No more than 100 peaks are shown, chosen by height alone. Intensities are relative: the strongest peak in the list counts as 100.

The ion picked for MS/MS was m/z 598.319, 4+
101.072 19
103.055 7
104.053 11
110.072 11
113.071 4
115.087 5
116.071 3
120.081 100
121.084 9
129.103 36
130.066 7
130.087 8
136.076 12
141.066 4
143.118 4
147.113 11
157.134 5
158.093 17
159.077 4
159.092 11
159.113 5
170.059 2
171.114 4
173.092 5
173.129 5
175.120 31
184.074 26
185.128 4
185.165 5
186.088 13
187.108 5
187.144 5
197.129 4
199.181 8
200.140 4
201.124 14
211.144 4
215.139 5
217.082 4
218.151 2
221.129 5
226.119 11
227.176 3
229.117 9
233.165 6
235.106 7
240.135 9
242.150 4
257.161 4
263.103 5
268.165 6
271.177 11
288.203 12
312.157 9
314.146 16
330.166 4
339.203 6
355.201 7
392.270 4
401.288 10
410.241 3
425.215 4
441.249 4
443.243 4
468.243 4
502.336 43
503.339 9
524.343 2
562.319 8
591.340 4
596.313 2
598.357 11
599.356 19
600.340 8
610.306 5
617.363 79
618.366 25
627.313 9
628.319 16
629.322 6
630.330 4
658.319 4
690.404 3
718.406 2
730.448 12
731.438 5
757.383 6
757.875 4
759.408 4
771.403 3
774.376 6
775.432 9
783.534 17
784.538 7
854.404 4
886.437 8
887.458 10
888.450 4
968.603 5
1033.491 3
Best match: NAQKWPEKMTALDFIDTLIR 0.99
Formula: C108H172N28O31S
Explained intensity: 61%
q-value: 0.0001
Source protein: Elongation factor 3 (NCU07922, Q7S9Z6)
Position in protein: 145-164
Organism: Neurospora crassa
Precursor neutral mass: 2389.247 Da
Ions assigned: 101.072 -> imm(Q), 104.053 -> imm(M), 120.081 -> imm(F), 121.084 -> imm(F) iso1, 157.134 -> int AL-28, 158.093 -> a2, 159.092 -> imm(W), 173.092 -> int TA, 175.120 -> y1, 185.128 -> int AL, 186.088 -> b2, 187.144 -> int TL-28, 197.129 -> int TL-18, 199.181 -> int LI-28, 201.124 -> int LD-28, 215.139 -> int TL, 217.082 -> int DT, 227.176 -> int LI, 229.117 -> int LD, 235.106 -> int DF-28, 257.161 -> int QK, 263.103 -> int DF, 271.177 -> y2-17, 288.203 -> y2, 312.157 -> int IDT-18, 314.146 -> b3, 330.166 -> int IDT, 355.201 -> int PEK, 401.288 -> y3, 425.215 -> b4-17, 443.243 -> int QKW, 502.336 -> y4, 503.339 -> y4 iso1, 600.340 -> y5-17, 610.306 -> b5-18, 617.363 -> y5, 618.366 -> y5 iso1, 628.319 -> b5, 629.322 -> b5 iso1, 630.330 -> b5 iso2, 730.448 -> y6, 757.383 -> b13(2+), 759.408 -> y19(3+), 887.458 -> b15(2+)

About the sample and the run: Source organism: Neurospora crassa. Conditions of this sample: strain: FGSC 2489; genotype: wild type; medium: Vogel's salts, pre-grown on 2% sucrose; treatment: D-galacturonic acid + L-rhamnose; dose: 1 mM each; time: 2 minute. The digest was prepared with trypsin. The mass spectrometer used for acquisition was Q Exactive.